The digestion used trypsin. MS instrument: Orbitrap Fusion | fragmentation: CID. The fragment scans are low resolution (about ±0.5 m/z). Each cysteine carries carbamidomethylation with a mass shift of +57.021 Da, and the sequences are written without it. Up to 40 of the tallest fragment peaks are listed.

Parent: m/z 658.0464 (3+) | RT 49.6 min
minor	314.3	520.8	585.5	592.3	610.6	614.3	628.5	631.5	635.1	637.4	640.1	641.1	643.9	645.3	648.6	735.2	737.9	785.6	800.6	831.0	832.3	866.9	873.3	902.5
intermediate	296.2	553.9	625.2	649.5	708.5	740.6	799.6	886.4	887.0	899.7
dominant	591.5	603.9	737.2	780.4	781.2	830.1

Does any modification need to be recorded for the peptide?
No modification to report.

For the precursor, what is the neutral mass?
A neutral mass of 1971.117 Da follows from (m/z − 1.00728) × 3.

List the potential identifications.
  VTLVSGPVHLPTPDRVER	99%

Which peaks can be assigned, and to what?
y10²⁺ = 610.6, y12²⁺ = 708.5, y13²⁺ = 737.2, y14²⁺ = 780.4, y14³⁺ = 520.8, y15²⁺ = 830.1, y15³⁺ = 553.9, y16²⁺ = 886.4, y16³⁺ = 591.5, y17³⁺ = 625.2, b3 = 314.3, b15²⁺ = 785.6, b17²⁺ = 899.7, b3-H2O = 296.2